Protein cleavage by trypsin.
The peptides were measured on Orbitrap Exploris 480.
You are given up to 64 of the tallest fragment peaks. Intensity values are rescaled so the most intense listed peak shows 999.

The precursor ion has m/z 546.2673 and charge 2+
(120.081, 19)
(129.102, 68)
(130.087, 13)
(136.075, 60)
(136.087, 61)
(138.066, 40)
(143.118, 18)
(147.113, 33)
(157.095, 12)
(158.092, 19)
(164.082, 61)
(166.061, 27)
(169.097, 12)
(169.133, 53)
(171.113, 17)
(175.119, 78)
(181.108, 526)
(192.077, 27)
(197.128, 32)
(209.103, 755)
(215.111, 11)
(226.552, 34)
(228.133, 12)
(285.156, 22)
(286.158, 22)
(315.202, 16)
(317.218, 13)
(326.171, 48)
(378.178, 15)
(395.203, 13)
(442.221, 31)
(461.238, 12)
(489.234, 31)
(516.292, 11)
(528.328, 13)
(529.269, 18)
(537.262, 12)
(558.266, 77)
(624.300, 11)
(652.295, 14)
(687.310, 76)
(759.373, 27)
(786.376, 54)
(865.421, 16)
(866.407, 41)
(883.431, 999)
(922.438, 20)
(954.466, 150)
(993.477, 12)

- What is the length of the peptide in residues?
  9 residues.

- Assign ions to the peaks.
  imm(Y) (136.075), y(1)-17 (158.092), int. AP (169.097), int. PV-28 (169.133), y(1) (175.119), a(2) (181.108), int. PV (197.128), b(2) (209.103), y(2)-17 (215.111), int. PVE (326.171), y(3)-17 (378.178), y(3) (395.203), y(7)^2 (442.221), int. PVEY (489.234), precursor-18^2 (537.262), y(4) (558.266), int. PVEYY (652.295), y(5) (687.310), y(6) (786.376), y(7)-18 (865.421), y(7)-17 (866.407), y(7) (883.431), y(8) (954.466)

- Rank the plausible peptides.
  HAPVEYYGR (99%)

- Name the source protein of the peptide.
  2-oxoacid:ferredoxin oxidoreductase, alpha subunit (Ferpe_0349, H9UAE7), residues 324 to 332.

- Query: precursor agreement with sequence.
  The theoretical value, m/z 546.2671, yields a relative error of +0.4 ppm.

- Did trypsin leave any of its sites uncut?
  Missed cleavages: none.

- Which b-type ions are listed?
  b2.